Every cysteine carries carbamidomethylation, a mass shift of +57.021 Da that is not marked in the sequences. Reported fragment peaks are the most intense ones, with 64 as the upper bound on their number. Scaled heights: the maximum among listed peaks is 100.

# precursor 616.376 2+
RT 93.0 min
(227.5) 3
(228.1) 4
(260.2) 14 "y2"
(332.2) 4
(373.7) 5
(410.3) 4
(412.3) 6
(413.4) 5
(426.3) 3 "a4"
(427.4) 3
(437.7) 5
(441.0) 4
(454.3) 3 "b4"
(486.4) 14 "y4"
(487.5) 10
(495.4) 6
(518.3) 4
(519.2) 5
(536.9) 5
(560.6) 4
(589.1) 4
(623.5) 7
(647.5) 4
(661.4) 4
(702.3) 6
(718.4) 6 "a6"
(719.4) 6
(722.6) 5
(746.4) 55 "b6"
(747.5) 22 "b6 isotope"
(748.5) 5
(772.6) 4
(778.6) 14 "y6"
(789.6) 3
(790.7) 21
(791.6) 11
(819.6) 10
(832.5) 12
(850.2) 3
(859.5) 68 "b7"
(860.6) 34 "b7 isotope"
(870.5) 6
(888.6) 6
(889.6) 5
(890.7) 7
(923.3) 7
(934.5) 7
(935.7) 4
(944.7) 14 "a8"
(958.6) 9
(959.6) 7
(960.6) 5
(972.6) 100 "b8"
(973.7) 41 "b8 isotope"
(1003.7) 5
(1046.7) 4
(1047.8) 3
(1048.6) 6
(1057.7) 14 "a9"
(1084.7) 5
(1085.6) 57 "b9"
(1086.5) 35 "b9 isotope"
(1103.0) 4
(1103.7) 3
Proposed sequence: [+27.9949]-RLGVYELLLK
Match confidence: 0.85
Also possible: none of these (prob. 0.15)
Modified residues: formylation on the N-terminus; Share of listed intensity explained: 64%; Backbone bonds with an ion: 5 of 9; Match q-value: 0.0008; Source protein: Inter-alpha-trypsin inhibitor heavy chain H4 (ITIH4, Q14624); Order not fixed by the main ion series: R1-V4, Y5-E6

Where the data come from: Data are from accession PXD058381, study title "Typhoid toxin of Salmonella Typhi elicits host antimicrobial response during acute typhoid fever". Derived from Homo sapiens. The sample: material: blood plasma, immunodepleted of 14 abundant proteins. Digestion was done with trypsin. The measurements used LTQ Orbitrap Elite as the mass spectrometer and CID for fragmentation. Fragment m/z values are accurate only to about 0.5.